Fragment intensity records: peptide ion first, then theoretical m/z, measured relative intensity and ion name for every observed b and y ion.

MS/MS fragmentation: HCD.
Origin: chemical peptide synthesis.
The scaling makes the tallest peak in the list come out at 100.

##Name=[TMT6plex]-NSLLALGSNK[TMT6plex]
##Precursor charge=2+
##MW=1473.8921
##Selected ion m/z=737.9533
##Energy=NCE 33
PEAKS
[344.213,45%] <b1>|[376.276,27%] <y1>|[431.245,54%] <b2>|[490.319,20%] <y2>|[544.329,79%] <b3>|[577.351,26%] <y3>
[634.372,100%] <y4>|[657.413,87%] <b4>|[728.450,91%] <b5>|[747.456,65%] <y5>|[818.493,74%] <y6>|[841.534,49%] <b6>
[898.556,12%] <b7>|[931.577,44%] <y7>|[985.588,8%] <b8>|[1044.661,12%] <y8>|[1099.631,6%] <b9>|[1131.693,13%] <y9>

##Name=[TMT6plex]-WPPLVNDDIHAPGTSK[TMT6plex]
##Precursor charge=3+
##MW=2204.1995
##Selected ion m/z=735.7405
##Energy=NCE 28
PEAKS
[359.718,3%] <y5++>|[376.276,4%] <y1>|[395.237,4%] <y6++>|[416.250,21%] <b1>|[463.308,3%] <y2>|[463.766,13%] <y7++>
[520.309,10%] <y8++>|[564.355,1%] <y3>|[577.822,2%] <y9++>|[621.377,4%] <y4>|[708.877,64%] <b10++>|[718.430,100%] <y5>
[723.439,4%] <b4>|[744.396,60%] <b11++>|[789.467,19%] <y6>|[822.508,4%] <b5>|[895.486,12%] <y15++>|[926.526,3%] <y7>
[1051.577,1%] <b7>|[1166.604,7%] <b8>|[1279.688,9%] <b9>

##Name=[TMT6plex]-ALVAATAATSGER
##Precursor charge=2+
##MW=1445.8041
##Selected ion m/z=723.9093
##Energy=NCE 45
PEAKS
[175.119,48%] <y1>|[301.207,100%] <b1>|[304.162,3%] <y2>|[361.183,8%] <y3>|[414.291,63%] <b2>|[448.215,9%] <y4>
[513.360,37%] <b3>|[549.263,4%] <y5>|[584.397,31%] <b4>|[620.300,3%] <y6>|[655.434,19%] <b5>|[691.337,5%] <y7>
[756.482,9%] <b6>|[792.385,3%] <y8>|[827.519,3%] <b7>|[863.422,5%] <y9>|[898.556,2%] <b8>|[934.459,7%] <y10>
[1033.527,4%] <y11>|[1146.611,2%] <y12>

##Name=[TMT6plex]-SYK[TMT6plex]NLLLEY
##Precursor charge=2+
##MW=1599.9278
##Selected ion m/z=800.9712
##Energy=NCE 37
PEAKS
[182.081,3%] <y1>|[311.124,1%] <y2>|[317.202,7%] <b1>|[476.287,50%] <b4++>|[480.266,5%] <b2>|[532.829,99%] <b5++>
[589.371,100%] <b6++>|[645.913,40%] <b7++>|[710.434,29%] <b8++>|[837.523,3%] <b3>|[951.566,11%] <b4>|[1064.651,7%] <b5>
[1121.677,2%] <y7>|[1177.734,6%] <b6>|[1284.740,1%] <y8>|[1290.819,1%] <b7>